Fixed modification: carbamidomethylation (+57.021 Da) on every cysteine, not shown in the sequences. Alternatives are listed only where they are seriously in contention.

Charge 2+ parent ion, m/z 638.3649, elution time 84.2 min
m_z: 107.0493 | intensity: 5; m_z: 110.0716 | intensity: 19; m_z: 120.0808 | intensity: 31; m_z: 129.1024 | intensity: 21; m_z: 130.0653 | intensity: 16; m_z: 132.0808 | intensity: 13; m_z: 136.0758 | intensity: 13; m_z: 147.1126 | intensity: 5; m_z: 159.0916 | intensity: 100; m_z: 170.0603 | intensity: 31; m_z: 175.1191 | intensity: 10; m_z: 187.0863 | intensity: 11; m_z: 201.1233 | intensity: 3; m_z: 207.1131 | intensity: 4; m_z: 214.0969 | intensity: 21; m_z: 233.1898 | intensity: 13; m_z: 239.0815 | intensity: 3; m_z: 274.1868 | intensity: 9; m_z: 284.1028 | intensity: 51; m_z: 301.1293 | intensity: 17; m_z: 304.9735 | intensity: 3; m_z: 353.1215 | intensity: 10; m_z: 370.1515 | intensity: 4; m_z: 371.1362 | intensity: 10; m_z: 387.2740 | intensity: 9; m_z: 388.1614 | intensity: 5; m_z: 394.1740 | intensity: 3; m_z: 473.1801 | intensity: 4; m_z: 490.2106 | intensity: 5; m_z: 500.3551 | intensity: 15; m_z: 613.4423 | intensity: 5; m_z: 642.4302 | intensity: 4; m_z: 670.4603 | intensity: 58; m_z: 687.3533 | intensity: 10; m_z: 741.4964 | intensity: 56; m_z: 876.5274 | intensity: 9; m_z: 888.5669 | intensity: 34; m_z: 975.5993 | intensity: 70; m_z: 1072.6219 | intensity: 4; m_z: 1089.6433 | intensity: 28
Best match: WNSFAGLLIRV
Confidence: 0.99
Modified residues: none
Mass error: +1.3 ppm
Matched intensity: 68%
Source protein: C1q domain-containing protein (DPMN_144285, A0A9D4GEL6)
Observed mass: 1274.715 Da
Residues the ladder does not order: R10-V11
Peak assignments: 159.0916 is Imm-W; 975.5993 is y9; 670.4603 is y6; 741.4964 is y7; 284.1028 is b2-17; 888.5669 is y8; 120.0808 is Imm-F; 1089.6433 is y10; 301.1293 is b2; 500.3551 is y4; 371.1362 is b3-17; 274.1868 is y2; 387.2740 is y3; 613.4423 is y5; 388.1614 is b3; 1072.6219 is y10-17; 370.1515 is b3-18

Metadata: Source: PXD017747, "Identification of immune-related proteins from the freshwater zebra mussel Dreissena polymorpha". Sample organism: Dreissena polymorpha. Proteins were cut into peptides with trypsin. Instrument of acquisition: Q Exactive HF.